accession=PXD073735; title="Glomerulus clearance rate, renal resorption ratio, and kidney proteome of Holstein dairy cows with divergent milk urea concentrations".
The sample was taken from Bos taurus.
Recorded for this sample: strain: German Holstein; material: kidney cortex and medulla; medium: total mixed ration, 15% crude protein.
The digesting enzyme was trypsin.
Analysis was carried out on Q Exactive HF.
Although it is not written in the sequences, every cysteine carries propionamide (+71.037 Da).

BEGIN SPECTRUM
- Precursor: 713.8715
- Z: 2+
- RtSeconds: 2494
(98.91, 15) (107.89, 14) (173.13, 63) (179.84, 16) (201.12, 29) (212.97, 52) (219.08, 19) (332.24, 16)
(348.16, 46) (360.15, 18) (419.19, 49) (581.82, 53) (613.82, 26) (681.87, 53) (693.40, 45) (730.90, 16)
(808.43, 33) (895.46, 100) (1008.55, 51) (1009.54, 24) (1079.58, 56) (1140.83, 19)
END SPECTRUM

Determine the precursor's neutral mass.
Mass (neutral) 1425.728 Da, computed as (m/z − 1.00728) × 2.

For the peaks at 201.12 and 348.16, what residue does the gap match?
Gap 147.04: methionine (M) with oxidation, residue mass 147.04.

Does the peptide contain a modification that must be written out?
Modified: yes (oxidation on M3).

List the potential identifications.
SIM[Oxidation]ALSDGGKLYR (99%)

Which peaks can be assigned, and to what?
693.40: y6, 808.43: y7, 895.46: y8, 1008.55: y9, 1079.58: y10, 613.82: y11^2, 201.12: b2, 348.16: b3, 419.19: b4, 581.82: y11-64^2, 173.13: a2, 681.87: prec-64^2, 219.08: int. M[Oxidation]A